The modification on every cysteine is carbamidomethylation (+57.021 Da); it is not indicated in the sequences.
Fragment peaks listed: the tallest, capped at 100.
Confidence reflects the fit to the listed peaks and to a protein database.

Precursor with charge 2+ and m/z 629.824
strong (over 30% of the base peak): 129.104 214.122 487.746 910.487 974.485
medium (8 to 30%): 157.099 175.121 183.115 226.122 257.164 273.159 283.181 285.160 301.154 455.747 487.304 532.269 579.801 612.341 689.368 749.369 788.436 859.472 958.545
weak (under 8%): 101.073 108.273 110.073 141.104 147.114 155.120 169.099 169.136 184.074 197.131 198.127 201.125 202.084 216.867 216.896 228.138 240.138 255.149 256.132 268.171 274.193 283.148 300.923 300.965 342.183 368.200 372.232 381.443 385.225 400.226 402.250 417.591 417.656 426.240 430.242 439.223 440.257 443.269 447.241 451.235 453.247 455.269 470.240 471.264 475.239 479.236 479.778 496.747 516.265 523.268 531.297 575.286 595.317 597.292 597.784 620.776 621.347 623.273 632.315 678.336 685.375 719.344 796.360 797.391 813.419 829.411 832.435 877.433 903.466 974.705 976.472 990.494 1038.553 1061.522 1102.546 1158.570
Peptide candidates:
#1 GVGAPQAM(+15.99)EQVR (0.99)
Chemical formula: C51H87N17O18S
Theoretical neutral mass: 1257.6136 Da
Share of listed intensity explained: 56%
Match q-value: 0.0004
Observed mass: 1257.633 Da
Stretches of unproven order: G1-V2
Fragment annotation:
imm(Q) 101.073
a2 129.104
internal AP-CO 141.104
b2 157.099
internal AP 169.099
y1 175.121
internal PQ-CO 198.127
b3 214.122
internal PQ 226.122
internal QV 228.138
y2-NH3 257.164
y2 274.193
b4 285.160
internal APQA 368.200
y3-NH3 385.225
y3 402.250
y7^2 439.223
y8-CH4SO^2 455.747
y8-NH3^2 479.236
y8^2 487.746
y9^2 523.268
y4 531.297
y5 678.336
y6-CH4SO 685.375
y6 749.369
y7 877.433
y8-CH4SO 910.487
y8 974.485
y10-CH4SO 1038.553
y10 1102.546

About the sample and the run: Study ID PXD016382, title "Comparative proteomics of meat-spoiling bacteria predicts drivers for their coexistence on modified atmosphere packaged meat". Sample details: material: bacterial cells; medium: meat simulation medium; time: exponential growth phase. The digesting enzyme was trypsin. Instrument: Q Exactive HF-X (fragmentation by HCD).